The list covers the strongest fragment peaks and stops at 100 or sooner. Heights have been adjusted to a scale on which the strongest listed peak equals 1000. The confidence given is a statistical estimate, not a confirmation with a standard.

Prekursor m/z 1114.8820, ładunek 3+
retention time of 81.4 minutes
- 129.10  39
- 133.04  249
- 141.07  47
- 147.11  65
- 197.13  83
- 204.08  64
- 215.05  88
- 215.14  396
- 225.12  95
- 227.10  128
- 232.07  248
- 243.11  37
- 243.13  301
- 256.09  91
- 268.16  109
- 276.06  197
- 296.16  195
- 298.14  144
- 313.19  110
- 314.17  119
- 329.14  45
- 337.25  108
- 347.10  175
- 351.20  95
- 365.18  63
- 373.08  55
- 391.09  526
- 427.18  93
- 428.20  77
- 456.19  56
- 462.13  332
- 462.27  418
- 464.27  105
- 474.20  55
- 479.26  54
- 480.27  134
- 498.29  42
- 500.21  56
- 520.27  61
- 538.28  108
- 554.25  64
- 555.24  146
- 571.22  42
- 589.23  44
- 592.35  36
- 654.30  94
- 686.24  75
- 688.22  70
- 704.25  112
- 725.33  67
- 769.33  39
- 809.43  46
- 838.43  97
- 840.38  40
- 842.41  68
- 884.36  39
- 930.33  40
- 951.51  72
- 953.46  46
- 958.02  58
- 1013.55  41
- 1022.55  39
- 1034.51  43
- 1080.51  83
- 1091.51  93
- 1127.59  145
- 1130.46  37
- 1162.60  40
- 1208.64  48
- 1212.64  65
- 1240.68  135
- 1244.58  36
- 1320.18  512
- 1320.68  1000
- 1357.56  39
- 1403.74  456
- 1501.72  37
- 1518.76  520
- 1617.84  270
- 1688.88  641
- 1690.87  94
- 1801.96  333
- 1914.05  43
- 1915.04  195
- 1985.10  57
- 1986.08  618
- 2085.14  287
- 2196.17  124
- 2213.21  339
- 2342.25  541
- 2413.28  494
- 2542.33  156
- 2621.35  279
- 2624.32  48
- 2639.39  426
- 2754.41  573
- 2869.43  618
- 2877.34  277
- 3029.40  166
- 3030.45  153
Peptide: ELAC[Carbamidomethyl]DDPEAEQVALLAVDYLNNH[Carbamidomethyl]LLQGFK
Probability: 0.70
Close rivals: other 0.30
Peak labels: 147.11 -> y(1)+, 351.20 -> y(3)+, 479.26 -> y(4)+, 592.35 -> y(5)+, 1013.55 -> y(8)+, 1127.59 -> y(9)+, 1240.68 -> y(10)+, 1403.74 -> y(11)+, 1518.76 -> y(12)+, 1617.84 -> y(13)+, 809.43 -> y(13)++, 1688.88 -> y(14)+, 1801.96 -> y(15)+, 1915.04 -> y(16)+, 958.02 -> y(16)++, 1986.08 -> y(17)+, 2085.14 -> y(18)+, 2213.21 -> y(19)+, 2342.25 -> y(20)+, 2413.28 -> y(21)+, 2542.33 -> y(22)+, 2639.39 -> y(23)+, 2754.41 -> y(24)+, 2869.43 -> y(25)+, 243.13 -> b(2)+, 314.17 -> b(3)+, 474.20 -> b(4)+, 589.23 -> b(5)+, 704.25 -> b(6)+, 1357.56 -> b(12)+, 129.10 -> y(1)-H2O+, 2196.17 -> y(19)-NH3+, 2621.35 -> y(23)-H2O+, 225.12 -> b(2)-H2O+, 296.16 -> b(3)-H2O+, 456.19 -> b(4)-H2O+, 571.22 -> b(5)-H2O+, 686.24 -> b(6)-H2O+, 215.14 -> a(2)+, 204.08 -> int AC[Carbamidomethyl]-CO, 227.10 -> int PE, 232.07 -> int AC[Carbamidomethyl], 276.06 -> int C[Carbamidomethyl]D, 298.14 -> int PEA, 329.14 -> int AEQ, 347.10 -> int AC[Carbamidomethyl]D, 391.09 -> int C[Carbamidomethyl]DD, 427.18 -> int PEAE, 462.13 -> int AC[Carbamidomethyl]DD, 555.24 -> int PEAEQ, 133.04 -> immonium C(cam)

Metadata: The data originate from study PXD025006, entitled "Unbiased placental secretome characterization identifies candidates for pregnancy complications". The sample comes from Mus musculus. The proteins had been digested by trypsin. Acquisition was done on Q Exactive.